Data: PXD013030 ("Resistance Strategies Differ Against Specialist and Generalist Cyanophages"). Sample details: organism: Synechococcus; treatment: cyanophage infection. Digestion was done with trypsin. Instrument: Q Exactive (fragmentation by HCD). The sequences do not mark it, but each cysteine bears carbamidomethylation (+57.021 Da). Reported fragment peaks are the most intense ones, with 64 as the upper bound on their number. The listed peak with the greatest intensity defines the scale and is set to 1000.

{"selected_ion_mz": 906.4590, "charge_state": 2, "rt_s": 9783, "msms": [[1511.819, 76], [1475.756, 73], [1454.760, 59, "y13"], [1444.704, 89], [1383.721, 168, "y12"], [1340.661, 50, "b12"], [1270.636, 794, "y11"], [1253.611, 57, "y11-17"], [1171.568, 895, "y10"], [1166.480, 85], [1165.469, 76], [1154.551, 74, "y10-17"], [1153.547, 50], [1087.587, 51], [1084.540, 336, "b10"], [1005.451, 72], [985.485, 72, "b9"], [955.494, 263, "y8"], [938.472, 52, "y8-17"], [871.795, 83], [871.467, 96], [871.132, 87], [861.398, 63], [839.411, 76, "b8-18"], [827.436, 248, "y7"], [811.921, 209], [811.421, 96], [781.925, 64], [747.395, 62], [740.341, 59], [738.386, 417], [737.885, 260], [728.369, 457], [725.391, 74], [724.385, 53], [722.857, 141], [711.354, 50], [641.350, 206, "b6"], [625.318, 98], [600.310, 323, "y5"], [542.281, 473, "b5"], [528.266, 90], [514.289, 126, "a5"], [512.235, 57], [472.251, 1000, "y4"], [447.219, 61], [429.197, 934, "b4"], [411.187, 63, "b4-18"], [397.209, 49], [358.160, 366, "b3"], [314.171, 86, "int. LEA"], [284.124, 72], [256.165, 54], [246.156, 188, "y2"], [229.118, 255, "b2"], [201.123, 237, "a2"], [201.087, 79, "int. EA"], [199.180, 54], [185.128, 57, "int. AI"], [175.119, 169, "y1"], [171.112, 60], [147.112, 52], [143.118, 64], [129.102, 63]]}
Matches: {"DLEAIVSEQVQQPEAR": "near certain, 99%"}
Theoretical neutral mass: 1810.9061 Da; Mass error: -1.5 ppm; Cleavages seen: 12 of 15